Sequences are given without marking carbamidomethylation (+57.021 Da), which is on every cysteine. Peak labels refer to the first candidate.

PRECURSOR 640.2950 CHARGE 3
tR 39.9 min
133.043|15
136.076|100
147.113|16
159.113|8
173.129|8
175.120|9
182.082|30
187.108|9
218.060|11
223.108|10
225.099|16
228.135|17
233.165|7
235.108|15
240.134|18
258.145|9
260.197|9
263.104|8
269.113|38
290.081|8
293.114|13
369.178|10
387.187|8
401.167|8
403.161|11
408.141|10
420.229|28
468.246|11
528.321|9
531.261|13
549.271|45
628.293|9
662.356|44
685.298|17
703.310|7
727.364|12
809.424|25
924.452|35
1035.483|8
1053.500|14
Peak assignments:
  133.043 Imm-C(cam)
  136.076 Imm-Y
  147.113 y1
  218.060 internal GC
  235.108 internal DF-CO
  240.134 b2-H2O
  258.145 b2
  260.197 y2
  263.104 internal DF
  290.081 internal EC
  293.114 internal YE
  369.178 b3-H2O
  387.187 b3
  408.141 internal YED
  420.229 y3
  468.246 b4-H2O
  531.261 y4-H2O
  549.271 y4
  662.356 y5
  685.298 b6-H2O
  703.310 b6
  809.424 y6
  924.452 y7
  1035.483 y8-H2O
  1053.500 y8
Call: EKEVGCYEDFLECLK, confident, 99%
Modified residues: only the fixed ones | Chemical formula: C83H127N19O29S2 | Backbone bonds with an ion: 11 of 14 | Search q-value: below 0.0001 | Source protein: Myosin light chain alkali (A0A9E7YV02) | Neutral mass: 1917.863 Da | Order not shown by the fragments: E1-K2, V4-C6

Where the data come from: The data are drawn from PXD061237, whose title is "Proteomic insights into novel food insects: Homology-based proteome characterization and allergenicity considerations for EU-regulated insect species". Six edible insect species were profiled by nanoflow LC-MS/MS to build homology-based protein databases and detect allergens. The design compares species rather than treatments. Enzyme: trypsin. Source instrument: Q Exactive HF.